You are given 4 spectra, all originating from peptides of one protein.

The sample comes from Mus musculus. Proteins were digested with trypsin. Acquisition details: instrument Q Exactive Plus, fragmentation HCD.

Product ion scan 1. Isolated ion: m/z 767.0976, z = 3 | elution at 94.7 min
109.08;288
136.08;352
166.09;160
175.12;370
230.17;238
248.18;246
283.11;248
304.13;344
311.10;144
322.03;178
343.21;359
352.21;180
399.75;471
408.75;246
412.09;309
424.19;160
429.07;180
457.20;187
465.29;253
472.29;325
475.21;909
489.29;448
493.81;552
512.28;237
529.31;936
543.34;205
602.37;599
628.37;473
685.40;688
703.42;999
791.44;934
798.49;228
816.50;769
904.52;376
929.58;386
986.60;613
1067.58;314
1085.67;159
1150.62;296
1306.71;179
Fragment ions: 136.08 -> imm. Y; 175.12 -> y1; 230.17 -> whole tag; 283.11 -> internal M[Oxidation]Y-28; 304.13 -> internal GVM[Oxidation]; 311.10 -> internal M[Oxidation]Y; 424.19 -> internal M[Oxidation]YL; 472.29 -> y4; 489.29 -> b3; 512.28 -> y5-17; 529.31 -> y5; 602.37 -> b4; 628.37 -> y6; 685.40 -> b5-18; 703.42 -> b5; 791.44 -> y7; 798.49 -> b6-18; 816.50 -> b6; 904.52 -> y8; 929.58 -> b7; 986.60 -> b8; 1067.58 -> y9; 1085.67 -> b9; 1150.62 -> y10-64; 1306.71 -> y12-64
Peptide: [TMT6plex]-TSAITLLGVM[Oxidation]YLYVGPSLR
Assignment confidence: very high

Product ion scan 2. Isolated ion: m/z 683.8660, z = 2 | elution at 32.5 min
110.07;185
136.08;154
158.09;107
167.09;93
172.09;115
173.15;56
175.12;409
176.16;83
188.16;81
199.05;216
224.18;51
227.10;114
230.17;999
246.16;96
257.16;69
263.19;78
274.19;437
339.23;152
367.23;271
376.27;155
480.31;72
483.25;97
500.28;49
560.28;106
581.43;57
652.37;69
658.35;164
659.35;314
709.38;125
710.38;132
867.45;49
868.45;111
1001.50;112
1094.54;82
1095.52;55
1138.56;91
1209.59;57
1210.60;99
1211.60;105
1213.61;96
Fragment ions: 110.07 -> imm. H; 158.09 -> y1-17; 175.12 -> y1; 230.17 -> whole tag; 257.16 -> y2-17; 274.19 -> y2; 339.23 -> a1; 367.23 -> b1; 480.31 -> b2; 483.25 -> y4-17; 500.28 -> y4; 658.35 -> y6; 709.38 -> b4; 867.45 -> b6
Peptide: [TMT6plex]-HINDSAPEVR
Assignment confidence: very high

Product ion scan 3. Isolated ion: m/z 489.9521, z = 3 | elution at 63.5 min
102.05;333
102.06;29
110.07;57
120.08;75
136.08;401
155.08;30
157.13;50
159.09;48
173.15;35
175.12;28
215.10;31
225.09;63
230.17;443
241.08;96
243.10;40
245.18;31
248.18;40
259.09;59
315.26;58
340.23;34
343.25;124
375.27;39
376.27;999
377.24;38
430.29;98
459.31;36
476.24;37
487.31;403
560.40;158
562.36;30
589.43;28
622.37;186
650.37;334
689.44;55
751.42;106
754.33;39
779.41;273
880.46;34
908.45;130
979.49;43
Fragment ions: 102.05 -> imm. E; 136.08 -> imm. Y; 230.17 -> whole tag; 241.08 -> internal EE-18; 245.18 -> y2^2; 259.09 -> internal EE; 315.26 -> a1; 343.25 -> b1; 376.27 -> y1; 430.29 -> b2; 459.31 -> a3; 487.31 -> b3; 560.40 -> y3; 622.37 -> a4; 650.37 -> b4; 689.44 -> y4; 751.42 -> a5; 779.41 -> b5; 880.46 -> a6; 908.45 -> b6; 979.49 -> b7
Peptide: [TMT6plex]-LSGYEEALK[TMT6plex]
Assignment confidence: very high

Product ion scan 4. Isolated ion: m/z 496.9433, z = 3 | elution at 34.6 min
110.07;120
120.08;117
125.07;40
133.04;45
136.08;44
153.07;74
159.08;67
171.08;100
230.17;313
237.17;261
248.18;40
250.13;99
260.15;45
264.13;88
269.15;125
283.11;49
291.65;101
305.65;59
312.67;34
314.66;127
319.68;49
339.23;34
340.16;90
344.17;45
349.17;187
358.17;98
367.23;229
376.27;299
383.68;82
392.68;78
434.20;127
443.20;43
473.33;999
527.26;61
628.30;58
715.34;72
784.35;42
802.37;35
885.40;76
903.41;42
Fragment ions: 110.07 -> imm. H; 133.04 -> imm. C(cam); 230.17 -> whole tag; 237.17 -> y2^2; 264.13 -> b2^2; 305.65 -> b3-18^2; 314.66 -> b3^2; 339.23 -> a1; 349.17 -> b4-18^2; 358.17 -> b4^2; 367.23 -> b1; 376.27 -> y1; 392.68 -> b5-18^2; 443.20 -> b6-18^2; 473.33 -> y2; 527.26 -> b2; 628.30 -> b3; 715.34 -> b4; 784.35 -> b5-18; 802.37 -> b5; 885.40 -> b6-18; 903.41 -> b6
Peptide: [TMT6plex]-HC[Carbamidomethyl]TSSTLPK[TMT6plex]
Assignment confidence: very high

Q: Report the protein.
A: Cytoskeleton-associated protein 5 (Ckap5, A2AGT5).